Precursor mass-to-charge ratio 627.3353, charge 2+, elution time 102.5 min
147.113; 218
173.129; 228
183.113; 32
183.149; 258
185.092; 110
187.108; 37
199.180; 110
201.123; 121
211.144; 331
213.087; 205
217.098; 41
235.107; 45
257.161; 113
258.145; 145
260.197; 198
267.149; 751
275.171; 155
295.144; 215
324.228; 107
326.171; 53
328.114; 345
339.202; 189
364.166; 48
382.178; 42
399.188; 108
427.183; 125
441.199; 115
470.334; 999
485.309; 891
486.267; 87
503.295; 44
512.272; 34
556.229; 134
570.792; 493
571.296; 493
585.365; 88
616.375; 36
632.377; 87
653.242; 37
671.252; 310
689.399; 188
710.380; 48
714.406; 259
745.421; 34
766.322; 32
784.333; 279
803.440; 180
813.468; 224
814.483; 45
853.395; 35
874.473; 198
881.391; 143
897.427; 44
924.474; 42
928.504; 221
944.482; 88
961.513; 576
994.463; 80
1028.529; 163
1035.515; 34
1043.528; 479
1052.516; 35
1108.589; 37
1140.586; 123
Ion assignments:
y1	147.11
y2	260.20
y4	470.33
y5	585.37
y6	714.41
y7	813.47
y8	928.50
y9	1043.53
y10	1140.59
y10^2	570.79
b2	211.14
b3	326.17
b4	441.20
b7	784.33
b8	881.39
b9	994.46
b7-18	766.32
a2	183.15
a8	853.40
internal-PLI	324.23
internal-PDD	328.11
internal-PDDV	427.18
internal-PDDVE	556.23
internal-PDDVED	671.25
y10^2+i	571.30
Ranking:
* LPDDVEDPLIK | almost certain
Monoisotopic mass: 1252.6551 Da
Intensity explained: 52%
Backbone bonds with an ion: 10 of 10
From protein: Transporter (B9G79_04070, A0A1Z3N5N6)
Order not shown by the fragments: none

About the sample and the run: Sample details: organism: Bdellovibrio bacteriovorus; material: cells; extract: whole cell extract; method: Q Exactive, HCD, 120 min gradient. Digestion of the proteins employed trypsin. Fragmentation by HCD.